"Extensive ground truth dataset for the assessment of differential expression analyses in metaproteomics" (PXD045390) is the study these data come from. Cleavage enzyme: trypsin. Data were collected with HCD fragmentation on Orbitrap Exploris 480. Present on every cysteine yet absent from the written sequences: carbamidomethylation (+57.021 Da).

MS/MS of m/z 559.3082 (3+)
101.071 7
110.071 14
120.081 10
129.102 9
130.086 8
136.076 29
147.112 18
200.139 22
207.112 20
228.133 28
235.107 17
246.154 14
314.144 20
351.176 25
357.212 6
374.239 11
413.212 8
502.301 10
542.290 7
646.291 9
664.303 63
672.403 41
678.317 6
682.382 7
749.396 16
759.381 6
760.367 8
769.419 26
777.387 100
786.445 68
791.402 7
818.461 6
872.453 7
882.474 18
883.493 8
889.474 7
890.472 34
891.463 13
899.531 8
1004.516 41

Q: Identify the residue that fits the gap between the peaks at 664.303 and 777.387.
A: The separation is 113.084, consistent with leucine or isoleucine (L/I) at residue mass 113.084.

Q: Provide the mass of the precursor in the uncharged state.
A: 1674.903 Da, i.e. (m/z − 1.00728) × 3.

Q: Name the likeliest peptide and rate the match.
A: VNHPSEILNIGQQVK
How sure: 0.99

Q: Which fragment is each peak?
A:
147.112,y1
374.239,y3
502.301,y4
672.403,y6
786.445,y7
899.531,y8
351.176,b3
664.303,b6
777.387,b7
890.472,b8
1004.516,b9
129.102,y1-H2O
130.086,y1-NH3
357.212,y3-NH3
542.290,y5-NH3
769.419,y7-NH3
646.291,b6-H2O
759.381,b7-H2O
760.367,b7-NH3
872.453,b8-H2O
749.396,a7
200.139,int. LN-CO
228.133,int. LN
314.144,int. GQQ
413.212,int. NIGQ
101.071,imm Q
110.071,imm H

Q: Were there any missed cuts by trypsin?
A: Missed sites: 0.